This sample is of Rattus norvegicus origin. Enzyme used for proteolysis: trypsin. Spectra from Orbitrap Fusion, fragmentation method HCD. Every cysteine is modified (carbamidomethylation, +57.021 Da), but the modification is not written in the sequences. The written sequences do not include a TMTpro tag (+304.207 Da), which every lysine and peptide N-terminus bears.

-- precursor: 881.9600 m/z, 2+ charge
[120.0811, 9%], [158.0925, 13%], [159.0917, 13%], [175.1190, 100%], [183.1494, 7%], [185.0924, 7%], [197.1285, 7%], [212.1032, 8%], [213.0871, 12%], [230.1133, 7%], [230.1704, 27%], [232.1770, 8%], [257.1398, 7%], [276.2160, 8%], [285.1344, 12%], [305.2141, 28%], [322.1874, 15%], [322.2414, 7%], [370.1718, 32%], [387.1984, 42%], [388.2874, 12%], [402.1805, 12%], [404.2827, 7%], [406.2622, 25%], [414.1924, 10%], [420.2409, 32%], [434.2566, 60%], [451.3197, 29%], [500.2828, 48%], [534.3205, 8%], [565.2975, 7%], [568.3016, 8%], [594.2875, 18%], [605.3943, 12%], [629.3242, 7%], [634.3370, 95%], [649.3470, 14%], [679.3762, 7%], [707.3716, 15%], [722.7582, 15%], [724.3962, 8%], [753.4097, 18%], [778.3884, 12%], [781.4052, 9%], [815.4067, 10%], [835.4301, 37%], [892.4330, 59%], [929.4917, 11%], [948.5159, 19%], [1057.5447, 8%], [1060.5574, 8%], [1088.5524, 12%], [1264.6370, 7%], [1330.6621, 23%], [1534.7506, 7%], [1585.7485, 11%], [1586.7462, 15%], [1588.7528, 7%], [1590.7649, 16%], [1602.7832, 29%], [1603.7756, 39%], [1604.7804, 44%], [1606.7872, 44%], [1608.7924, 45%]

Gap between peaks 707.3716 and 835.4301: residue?
Here the gap is 128.0585, a match for glutamine (Q) with its residue mass of 128.0586.

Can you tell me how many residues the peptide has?
11 residues.

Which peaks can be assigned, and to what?
  175.1190 y1 +R
  387.1984 y3 +PD
  500.2828 y4 +I
  629.3242 y5 +E
  815.4067 y6 +W
  434.2566 b1 +E
  594.2875 b2 +C
  707.3716 b3 +L
  835.4301 b4 +Q
  948.5159 b5 +L
  158.0925 y1-17
  370.1718 y3-17
  406.2622 a1
  679.3762 a3
  402.1805 internal CLQ
  159.0917 W immonium
  305.2141 cleaved tag

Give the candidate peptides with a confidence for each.
* ECLQLWEIPDR (confidence 99%)